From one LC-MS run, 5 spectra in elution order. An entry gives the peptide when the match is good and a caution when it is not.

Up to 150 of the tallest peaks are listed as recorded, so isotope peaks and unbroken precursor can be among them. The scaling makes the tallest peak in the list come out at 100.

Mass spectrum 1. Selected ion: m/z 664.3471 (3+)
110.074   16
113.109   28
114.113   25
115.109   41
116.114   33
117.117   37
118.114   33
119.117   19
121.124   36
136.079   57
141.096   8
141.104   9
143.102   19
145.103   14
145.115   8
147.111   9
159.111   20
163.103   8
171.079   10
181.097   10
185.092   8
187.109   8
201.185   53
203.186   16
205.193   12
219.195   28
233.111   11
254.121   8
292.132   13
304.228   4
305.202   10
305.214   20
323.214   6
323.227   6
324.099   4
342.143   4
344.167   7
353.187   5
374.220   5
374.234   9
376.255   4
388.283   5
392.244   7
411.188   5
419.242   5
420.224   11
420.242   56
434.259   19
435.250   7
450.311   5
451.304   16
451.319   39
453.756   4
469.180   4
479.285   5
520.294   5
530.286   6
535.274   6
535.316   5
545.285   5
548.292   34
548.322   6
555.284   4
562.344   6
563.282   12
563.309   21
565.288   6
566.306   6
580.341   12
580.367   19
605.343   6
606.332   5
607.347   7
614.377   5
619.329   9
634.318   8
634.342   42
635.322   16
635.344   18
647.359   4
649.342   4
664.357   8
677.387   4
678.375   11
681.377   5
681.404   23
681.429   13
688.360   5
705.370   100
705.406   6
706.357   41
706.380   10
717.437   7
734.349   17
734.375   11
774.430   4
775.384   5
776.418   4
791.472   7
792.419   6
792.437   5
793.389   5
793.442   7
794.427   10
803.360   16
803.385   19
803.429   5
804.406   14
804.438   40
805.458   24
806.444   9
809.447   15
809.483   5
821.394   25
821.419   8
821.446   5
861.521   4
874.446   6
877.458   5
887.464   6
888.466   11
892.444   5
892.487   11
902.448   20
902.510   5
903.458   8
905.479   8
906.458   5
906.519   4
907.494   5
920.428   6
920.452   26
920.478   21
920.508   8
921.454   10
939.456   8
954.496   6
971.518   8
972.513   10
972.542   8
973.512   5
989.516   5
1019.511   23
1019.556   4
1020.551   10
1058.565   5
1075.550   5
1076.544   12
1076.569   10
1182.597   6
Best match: (itraq8)-N(deam)QADSVVYQTEK(itraq8) (99%)
Calculated mass: 1990.0469 Da
Precursor mass error: -13.7 ppm
Matched intensity: 32%
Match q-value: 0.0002
Stretches of unproven order: none
Explained peaks: 451.319 = y(1) +K(itraq8) | 580.367 = y(2) +E | 681.404 = y(3) +T | 972.542 = y(5) +YQ | 420.242 = b(1) +(itraq8)-N(deam) | 548.292 = b(2) +Q | 619.329 = b(3) +A | 734.349 = b(4) +D | 821.394 = b(5) +S | 920.452 = b(6) +V | 1019.511 = b(7) +V | 1182.597 = b(8) +Y | 562.344 = y(2)-H2O | 791.472 = y(4)-H2O | 792.437 = y(4)-NH3 | 530.286 = b(2)-H2O | 803.385 = b(5)-H2O | 902.448 = b(6)-H2O | 392.244 = a(1) | 520.294 = a(2) | 664.357 = p^3 | 305.214 = whole tag | 113.109 = reporter | 114.113 = reporter | 115.109 = reporter | 116.114 = reporter | 117.117 = reporter | 118.114 = reporter | 119.117 = reporter | 903.458 = b(6)-H2O+i | 921.454 = b(6)+i

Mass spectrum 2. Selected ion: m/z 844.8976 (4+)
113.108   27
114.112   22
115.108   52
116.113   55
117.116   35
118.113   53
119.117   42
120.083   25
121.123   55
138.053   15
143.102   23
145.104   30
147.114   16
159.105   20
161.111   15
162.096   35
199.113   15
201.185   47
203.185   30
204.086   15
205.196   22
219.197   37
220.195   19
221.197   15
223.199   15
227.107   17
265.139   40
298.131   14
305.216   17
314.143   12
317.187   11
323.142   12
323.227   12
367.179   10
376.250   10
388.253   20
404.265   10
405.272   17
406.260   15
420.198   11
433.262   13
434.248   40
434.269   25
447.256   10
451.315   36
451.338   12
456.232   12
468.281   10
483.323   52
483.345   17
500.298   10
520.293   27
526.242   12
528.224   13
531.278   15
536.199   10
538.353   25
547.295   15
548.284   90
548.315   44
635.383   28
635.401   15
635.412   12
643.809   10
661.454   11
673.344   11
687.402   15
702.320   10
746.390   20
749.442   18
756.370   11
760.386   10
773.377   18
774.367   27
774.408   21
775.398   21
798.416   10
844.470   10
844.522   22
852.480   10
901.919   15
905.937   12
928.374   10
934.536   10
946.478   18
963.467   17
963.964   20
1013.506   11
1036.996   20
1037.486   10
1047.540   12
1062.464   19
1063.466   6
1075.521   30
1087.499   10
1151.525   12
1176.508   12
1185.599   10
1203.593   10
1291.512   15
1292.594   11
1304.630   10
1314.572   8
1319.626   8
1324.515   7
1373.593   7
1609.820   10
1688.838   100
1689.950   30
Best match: (itraq8)-ENPEATEQTFN(deam)SNISRDEMENPSK(itraq8) (70%); (itraq8)-ENPEATEQTFNSN(deam)ISRDEMENPSK(itraq8) (25%)
These differ only in where the modification sits.
Explained peaks, taking the likeliest candidate: 451.315 = y(1) +K(itraq8) | 538.353 = y(2) +S | 635.401 = y(3) +P | 749.442 = y(4) +N | 1609.820 = y(11) | 905.937 = y(13)^2 +SN | 963.467 = y(14)^2 +N(deam) | 1036.996 = y(15)^2 +F | 1087.499 = y(16)^2 +T | 434.248 = b(1) +(itraq8)-E | 774.408 = b(4) +NPE | 946.478 = b(6) +AT | 1075.521 = b(7) +E | 1203.593 = b(8) +Q | 1304.630 = b(9) +T | 1314.572 = b(20)^2 | 531.278 = b(2)-NH3 | 756.370 = b(4)-H2O | 406.260 = a(1) | 520.293 = a(2) | 113.108 = reporter | 114.112 = reporter | 115.108 = reporter | 116.113 = reporter | 117.116 = reporter | 118.113 = reporter | 119.117 = reporter | 121.123 = reporter | 963.964 = y(14)^2+i

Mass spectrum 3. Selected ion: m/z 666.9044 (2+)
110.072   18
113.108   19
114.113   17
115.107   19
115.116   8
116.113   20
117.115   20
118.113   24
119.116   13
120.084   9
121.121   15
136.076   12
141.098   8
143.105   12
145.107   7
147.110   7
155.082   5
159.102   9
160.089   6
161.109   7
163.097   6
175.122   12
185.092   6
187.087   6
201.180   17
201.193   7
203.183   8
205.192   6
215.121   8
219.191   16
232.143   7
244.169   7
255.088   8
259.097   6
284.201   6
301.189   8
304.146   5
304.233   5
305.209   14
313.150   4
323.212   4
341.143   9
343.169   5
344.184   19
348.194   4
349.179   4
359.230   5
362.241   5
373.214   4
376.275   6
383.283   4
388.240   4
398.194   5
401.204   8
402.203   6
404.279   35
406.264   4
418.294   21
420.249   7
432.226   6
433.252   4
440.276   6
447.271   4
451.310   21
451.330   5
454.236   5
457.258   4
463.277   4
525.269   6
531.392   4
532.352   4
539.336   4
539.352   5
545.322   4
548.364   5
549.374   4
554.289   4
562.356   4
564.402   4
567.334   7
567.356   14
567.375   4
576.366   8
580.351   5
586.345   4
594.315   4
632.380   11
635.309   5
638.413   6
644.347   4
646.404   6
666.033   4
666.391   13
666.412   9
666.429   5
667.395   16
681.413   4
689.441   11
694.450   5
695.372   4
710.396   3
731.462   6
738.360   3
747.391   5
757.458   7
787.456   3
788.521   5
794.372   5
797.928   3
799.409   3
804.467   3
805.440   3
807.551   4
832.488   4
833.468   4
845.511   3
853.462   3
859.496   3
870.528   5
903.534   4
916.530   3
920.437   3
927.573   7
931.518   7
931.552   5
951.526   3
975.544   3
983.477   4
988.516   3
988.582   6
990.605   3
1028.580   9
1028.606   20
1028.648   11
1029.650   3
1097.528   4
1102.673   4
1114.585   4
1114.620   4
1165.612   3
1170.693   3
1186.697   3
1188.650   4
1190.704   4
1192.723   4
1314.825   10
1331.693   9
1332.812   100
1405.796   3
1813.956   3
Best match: (itraq8)-TGIIVLAEGR (90%)
Calculated mass: 1331.8080 Da
Precursor mass error: -10.3 ppm
Matched intensity: 29%
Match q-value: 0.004
Stretches of unproven order: A7-E8
Explained peaks: 175.122 = y(1) +R | 232.143 = y(2) +G | 432.226 = y(4) +AE | 757.458 = y(7) +IVL | 870.528 = y(8) +I | 927.573 = y(9) +G | 406.264 = b(1) +(itraq8)-T | 463.277 = b(2) +G | 576.366 = b(3) +I | 689.441 = b(4) +I | 788.521 = b(5) +V | 343.169 = y(3)-H2O | 548.364 = a(3) | 1332.812 = p | 113.108 = reporter | 114.113 = reporter | 115.107 = reporter | 115.116 = reporter | 116.113 = reporter | 117.115 = reporter | 118.113 = reporter | 119.116 = reporter | 121.121 = reporter

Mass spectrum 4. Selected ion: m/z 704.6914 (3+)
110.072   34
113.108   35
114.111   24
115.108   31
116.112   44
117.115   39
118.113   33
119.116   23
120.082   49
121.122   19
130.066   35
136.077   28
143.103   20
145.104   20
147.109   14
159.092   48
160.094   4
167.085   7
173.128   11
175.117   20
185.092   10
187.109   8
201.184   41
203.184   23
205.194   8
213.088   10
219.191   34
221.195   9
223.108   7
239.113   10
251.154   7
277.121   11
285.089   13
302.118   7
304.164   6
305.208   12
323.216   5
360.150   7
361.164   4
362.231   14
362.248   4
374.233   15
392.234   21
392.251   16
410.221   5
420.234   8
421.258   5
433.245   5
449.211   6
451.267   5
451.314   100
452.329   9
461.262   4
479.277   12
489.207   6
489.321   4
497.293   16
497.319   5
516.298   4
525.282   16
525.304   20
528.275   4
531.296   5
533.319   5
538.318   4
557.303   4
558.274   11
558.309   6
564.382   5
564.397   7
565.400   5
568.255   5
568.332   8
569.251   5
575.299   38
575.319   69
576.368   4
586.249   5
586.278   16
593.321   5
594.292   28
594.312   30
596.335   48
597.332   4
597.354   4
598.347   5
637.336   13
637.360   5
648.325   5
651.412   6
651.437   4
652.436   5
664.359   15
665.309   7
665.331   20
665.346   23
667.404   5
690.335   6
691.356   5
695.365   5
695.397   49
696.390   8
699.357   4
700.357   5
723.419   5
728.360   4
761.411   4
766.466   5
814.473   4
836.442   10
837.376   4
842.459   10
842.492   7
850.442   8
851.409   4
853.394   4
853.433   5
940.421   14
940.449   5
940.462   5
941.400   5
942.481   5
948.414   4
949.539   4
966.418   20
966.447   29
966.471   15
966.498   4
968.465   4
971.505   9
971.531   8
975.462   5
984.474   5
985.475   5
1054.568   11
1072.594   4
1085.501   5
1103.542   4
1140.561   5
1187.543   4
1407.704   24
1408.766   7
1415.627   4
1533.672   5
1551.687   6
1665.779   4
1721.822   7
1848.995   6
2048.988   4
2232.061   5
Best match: (itraq8)-GYAVFETVSYDPTTTR via the M+1 peak (90%)
Calculated mass: 2110.0526 Da
Matched intensity: 32%
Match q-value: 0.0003
Stretches of unproven order: T7-V8, P12-T15
Explained peaks: 175.117 = y(1) +R | 575.319 = y(5) | 690.335 = y(6) +D | 853.394 = y(7) +Y | 940.449 = y(8) +S | 1140.561 = y(10) +TV | 362.231 = b(1) +(itraq8)-G | 525.304 = b(2) +Y | 596.335 = b(3) +A | 695.397 = b(4) +V | 842.459 = b(5) +F | 971.505 = b(6) +E | 557.303 = y(5)-H2O | 558.274 = y(5)-NH3 | 1054.568 = b(7)-H2O | 497.293 = a(2) | 568.332 = a(3) | 667.404 = a(4) | 814.473 = a(5) | 136.077 = immonium Y | 305.208 = whole tag | 113.108 = reporter | 114.111 = reporter | 115.108 = reporter | 116.112 = reporter | 117.115 = reporter | 118.113 = reporter | 119.116 = reporter | 121.122 = reporter | 558.309 = y(5)-H2O+i

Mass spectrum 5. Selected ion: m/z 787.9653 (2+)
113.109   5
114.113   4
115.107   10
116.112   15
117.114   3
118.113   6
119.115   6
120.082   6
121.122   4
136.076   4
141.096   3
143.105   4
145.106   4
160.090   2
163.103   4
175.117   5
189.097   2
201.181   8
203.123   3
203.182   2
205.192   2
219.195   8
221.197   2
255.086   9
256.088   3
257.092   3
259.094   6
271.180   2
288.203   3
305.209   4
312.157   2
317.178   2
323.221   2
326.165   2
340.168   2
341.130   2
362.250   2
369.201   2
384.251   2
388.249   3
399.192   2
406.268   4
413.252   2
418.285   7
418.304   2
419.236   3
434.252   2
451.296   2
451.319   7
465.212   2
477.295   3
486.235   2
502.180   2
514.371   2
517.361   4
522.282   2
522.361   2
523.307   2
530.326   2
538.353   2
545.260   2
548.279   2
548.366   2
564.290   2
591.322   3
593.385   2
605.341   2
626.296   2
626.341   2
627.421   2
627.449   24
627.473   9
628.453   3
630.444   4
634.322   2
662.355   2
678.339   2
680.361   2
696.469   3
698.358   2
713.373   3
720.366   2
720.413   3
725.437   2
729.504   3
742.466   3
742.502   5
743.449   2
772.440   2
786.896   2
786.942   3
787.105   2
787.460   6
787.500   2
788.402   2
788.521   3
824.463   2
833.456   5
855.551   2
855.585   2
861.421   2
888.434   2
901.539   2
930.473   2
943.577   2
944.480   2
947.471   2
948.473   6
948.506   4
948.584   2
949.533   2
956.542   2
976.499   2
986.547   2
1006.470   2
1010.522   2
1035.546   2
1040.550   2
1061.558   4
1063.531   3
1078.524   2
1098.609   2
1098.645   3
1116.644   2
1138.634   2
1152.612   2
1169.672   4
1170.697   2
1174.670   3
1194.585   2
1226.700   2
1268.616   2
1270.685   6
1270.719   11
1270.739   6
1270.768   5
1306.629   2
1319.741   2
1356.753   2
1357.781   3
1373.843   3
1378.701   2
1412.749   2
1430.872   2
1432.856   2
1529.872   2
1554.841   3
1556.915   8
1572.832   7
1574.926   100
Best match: (itraq8)-TANELN(deam)LLILR (99%)
Calculated mass: 1573.9346 Da
Precursor mass error: -11.8 ppm
Matched intensity: 43%
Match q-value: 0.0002
Stretches of unproven order: N3-E4
Explained peaks: 175.117 = y(1) +R | 288.203 = y(2) +L | 514.371 = y(4) +LI | 627.449 = y(5) +L | 742.466 = y(6) +N(deam) | 855.551 = y(7) +L | 1098.645 = y(9) +NE | 1169.672 = y(10) +A | 406.268 = b(1) +(itraq8)-T | 477.295 = b(2) +A | 720.366 = b(4) +NE | 833.456 = b(5) +L | 948.506 = b(6) +N(deam) | 1061.558 = b(7) +L | 1174.670 = b(8) +L | 271.180 = y(2)-NH3 | 384.251 = y(3)-NH3 | 930.473 = b(6)-H2O | 1270.719 = b(9)-NH3 | 1574.926 = p | 305.209 = whole tag | 113.109 = reporter | 114.113 = reporter | 115.107 = reporter | 116.112 = reporter | 117.114 = reporter | 118.113 = reporter | 119.115 = reporter | 121.122 = reporter | 628.453 = y(5)+i

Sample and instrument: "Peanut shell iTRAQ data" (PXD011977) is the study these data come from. The sample material stems from Arachis hypogaea. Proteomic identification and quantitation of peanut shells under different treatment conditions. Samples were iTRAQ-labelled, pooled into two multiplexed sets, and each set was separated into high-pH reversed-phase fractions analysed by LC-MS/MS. The sample: run type: fraction series; material: shell; extract: high-pH reversed-phase peptide fraction; itraq channels: mixed treatment conditions. Proteins were cut into peptides with trypsin. The instrument was TripleTOF 5600.